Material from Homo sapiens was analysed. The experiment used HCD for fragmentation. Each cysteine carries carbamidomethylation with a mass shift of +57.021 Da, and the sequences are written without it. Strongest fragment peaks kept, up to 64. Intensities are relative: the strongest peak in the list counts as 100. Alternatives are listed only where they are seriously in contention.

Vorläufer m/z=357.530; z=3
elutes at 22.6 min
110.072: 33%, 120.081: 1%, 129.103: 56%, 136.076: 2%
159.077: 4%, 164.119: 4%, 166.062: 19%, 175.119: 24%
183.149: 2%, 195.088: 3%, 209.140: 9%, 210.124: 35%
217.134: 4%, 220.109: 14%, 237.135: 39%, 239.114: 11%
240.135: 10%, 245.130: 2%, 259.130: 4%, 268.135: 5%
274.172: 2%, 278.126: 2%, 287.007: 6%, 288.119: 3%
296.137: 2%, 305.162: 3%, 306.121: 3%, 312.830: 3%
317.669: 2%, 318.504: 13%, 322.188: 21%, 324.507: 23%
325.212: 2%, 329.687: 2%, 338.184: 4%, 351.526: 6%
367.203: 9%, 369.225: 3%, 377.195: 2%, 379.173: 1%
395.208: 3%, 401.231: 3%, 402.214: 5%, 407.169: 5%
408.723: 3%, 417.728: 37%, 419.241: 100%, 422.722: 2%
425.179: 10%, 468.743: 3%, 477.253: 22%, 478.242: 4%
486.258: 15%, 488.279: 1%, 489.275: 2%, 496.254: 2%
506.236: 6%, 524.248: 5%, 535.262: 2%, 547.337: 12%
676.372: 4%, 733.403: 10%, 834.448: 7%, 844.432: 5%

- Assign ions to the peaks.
  Imm-H (110.072) | Imm-F (120.081) | int(TG) (159.077) | y_1 (175.119) | a_2 (209.140) | y_3++ (210.124) | int(PF-CO) (217.134) | b_2 (237.135) | int(HT) (239.114) | int(PF) (245.130) | y_4++ (274.172) | int(HTG-H2O) (278.126) | int(TGE) (288.119) | int(HTG) (296.137) | y_2-NH3 (305.162) | b_6-H2O++ (317.669) | y_2 (322.188) | y_8+++ (324.507) | y_5-H2O++ (329.687) | b_3 (338.184) | parent-H2O+++ (351.526) | y_6++ (367.203) | b_4-H2O (377.195) | b_4 (395.208) | y_3-H2O (401.231) | y_3-NH3 (402.214) | y_7-H2O++ (408.723) | y_7++ (417.728) | y_3 (419.241) | int(HTGE) (425.179) | y_8-H2O++ (477.253) | y_8++ (486.258) | a_5 (496.254) | b_5-H2O (506.236) | b_5 (524.248) | y_4 (547.337) | y_6 (733.403) | y_7 (834.448)

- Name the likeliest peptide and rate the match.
  VHTGEKPFR
Certainty: 99%
Runners-up: none found